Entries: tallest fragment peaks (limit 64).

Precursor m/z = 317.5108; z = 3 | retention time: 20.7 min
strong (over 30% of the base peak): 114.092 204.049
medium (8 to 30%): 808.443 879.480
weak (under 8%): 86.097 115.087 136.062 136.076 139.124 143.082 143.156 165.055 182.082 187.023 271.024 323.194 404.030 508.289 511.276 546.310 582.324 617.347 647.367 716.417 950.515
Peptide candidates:
#1 AAGSRARVY 0.99
Calculated monoisotopic mass: 949.5094 Da
Organism: Homo sapiens
Identified fragments: a2 115.087, Y immonium 136.076, b2 143.082, y1 182.082, y4 508.289, y5-NH3 647.367, y7 808.443, y8 879.480, parent 950.515

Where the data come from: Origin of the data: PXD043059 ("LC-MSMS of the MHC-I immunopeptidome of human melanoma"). Sample from Homo sapiens. Sample conditions: extract: MHC class I immunoprecipitated peptides. Protease digestion: not performed. The instrument was orbitrap.